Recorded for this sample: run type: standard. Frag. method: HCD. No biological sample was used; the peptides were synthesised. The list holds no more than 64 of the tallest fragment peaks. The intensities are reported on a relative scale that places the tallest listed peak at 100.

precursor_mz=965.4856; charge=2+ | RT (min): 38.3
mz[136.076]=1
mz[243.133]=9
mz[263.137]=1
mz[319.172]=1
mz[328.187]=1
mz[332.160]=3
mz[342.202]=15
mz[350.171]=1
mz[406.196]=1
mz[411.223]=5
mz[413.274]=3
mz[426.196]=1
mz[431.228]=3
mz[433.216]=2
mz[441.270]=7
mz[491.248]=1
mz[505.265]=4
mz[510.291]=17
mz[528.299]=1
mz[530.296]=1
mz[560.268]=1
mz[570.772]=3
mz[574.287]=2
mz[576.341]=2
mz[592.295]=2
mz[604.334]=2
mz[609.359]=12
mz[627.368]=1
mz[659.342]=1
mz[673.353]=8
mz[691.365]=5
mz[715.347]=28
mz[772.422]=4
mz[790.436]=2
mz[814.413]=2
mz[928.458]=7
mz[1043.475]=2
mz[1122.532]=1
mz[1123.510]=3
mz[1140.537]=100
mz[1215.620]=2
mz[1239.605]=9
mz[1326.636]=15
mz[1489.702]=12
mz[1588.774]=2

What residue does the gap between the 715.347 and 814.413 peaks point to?
The gap equals 99.066 and corresponds to valine (V), which has a residue mass of 99.068.

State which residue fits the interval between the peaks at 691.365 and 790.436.
For a gap of 99.071, the match is valine (V), with residue mass 99.068.

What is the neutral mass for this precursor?
1928.957 Da. Working: subtract the proton mass 1.00728 from the m/z, then multiply by 2.

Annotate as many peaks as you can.
y3+ +GSR 319.172; y4+ +N 433.216; y7+ +PGQ 715.347; y8+ +V 814.413; y9+ +N 928.458; y10+ +D 1043.475; y11+ +P 1140.537; y11++ 570.772; y12+ +V 1239.605; y13+ +S 1326.636; y14+ +Y 1489.702; y15+ +V 1588.774; b2+ +LE 243.133; b3+ +V 342.202; b4+ +V 441.270; b5+ +Y 604.334; b6+ +S 691.365; b7+ +V 790.436; b11+ 1215.620; y11-H2O+ 1122.532; y11-NH3+ 1123.510; b6-H2O+ 673.353; b7-H2O+ 772.422; a4+ 413.274; a5+ 576.341; int(VY) 263.137; int(EVV) 328.187; int(VYS-H2O) 332.160; int(VYS) 350.171; int(VPDN) 426.196; int(EVVY) 491.248; Y immonium 136.076

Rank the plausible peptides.
- LEVVYSVPDNVPGQNGSR: 0.99

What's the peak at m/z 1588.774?
m/z 1588.774 is identified as y15+, representing the last 15 residues (VYSVPDNVPGQNGSR), charge 1+.

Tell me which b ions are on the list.
b2, b3, b4, b5, b6, b7 and b11.